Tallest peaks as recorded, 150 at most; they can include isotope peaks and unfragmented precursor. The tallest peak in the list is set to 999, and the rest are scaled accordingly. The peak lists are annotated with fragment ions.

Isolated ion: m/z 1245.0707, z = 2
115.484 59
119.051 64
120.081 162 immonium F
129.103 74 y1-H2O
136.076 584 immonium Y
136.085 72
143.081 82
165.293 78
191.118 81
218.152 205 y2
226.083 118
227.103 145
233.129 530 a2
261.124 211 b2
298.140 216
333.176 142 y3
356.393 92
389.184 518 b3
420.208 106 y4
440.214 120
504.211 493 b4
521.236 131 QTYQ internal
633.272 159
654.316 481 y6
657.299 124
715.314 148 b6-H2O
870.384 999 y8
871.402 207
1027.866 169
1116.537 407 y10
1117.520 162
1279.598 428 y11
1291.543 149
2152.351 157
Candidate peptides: {"PYQDQTYQSVYFVSESFSDAK": 0.99}
Mods: none
Formula: C113H157N25O39
Calculated monoisotopic mass: 2488.1071 Da
Error: +8.0 ppm
Share of listed intensity explained: 71%
Backbone bonds with an ion: 10 of 20
Organism: Homo sapiens

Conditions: The material is from Homo sapiens. MS/MS fragmentation: HCD.